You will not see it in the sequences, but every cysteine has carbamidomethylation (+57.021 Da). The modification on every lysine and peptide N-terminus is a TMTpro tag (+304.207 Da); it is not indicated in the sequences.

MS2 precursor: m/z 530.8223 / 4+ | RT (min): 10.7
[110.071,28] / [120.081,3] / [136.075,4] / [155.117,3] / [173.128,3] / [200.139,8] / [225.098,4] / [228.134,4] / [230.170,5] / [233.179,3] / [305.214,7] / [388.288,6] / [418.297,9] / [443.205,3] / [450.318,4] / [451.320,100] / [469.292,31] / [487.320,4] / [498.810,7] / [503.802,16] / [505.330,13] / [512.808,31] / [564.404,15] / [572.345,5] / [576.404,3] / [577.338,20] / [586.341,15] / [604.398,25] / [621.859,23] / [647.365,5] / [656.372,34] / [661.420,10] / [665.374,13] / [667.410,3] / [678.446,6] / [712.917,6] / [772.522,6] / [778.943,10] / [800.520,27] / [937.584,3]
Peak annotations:
m/z 451.320: y1
m/z 564.404: y2
m/z 678.446: y3
m/z 418.297: b1
m/z 505.330: b2
m/z 604.398: b3
m/z 800.520: b5
m/z 937.584: b6
m/z 469.292: b6 2+
m/z 512.808: b7 2+
m/z 586.341: b8 2+
m/z 621.859: b9 2+
m/z 665.374: b10 2+
m/z 778.943: b12 2+
m/z 661.420: y3-NH3
m/z 487.320: b2-H2O
m/z 503.802: b7-H2O 2+
m/z 577.338: b8-H2O 2+
m/z 656.372: b10-H2O 2+
m/z 712.917: b11-H2O 2+
m/z 576.404: a3
m/z 772.522: a5
m/z 200.139: internal LN-CO
m/z 225.098: internal HS
m/z 228.134: internal LN
m/z 443.205: internal HSFA
m/z 110.071: H immonium
m/z 120.081: F immonium
m/z 305.214: whole tag
Best candidate: ISVPVHSFASLNIK
Certainty: 0.99
Monoisotopic mass: 2119.2651 Da
Explained intensity: 91%
Bond coverage: 12 of 13
From protein: Peripherin (PRPH, P41219)
Residues: 407-420
Measured neutral mass: 2119.260 Da

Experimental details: Biological source: Homo sapiens. The proteins underwent trypsin digestion. Which instrument and fragmentation? Orbitrap Astral and HCD.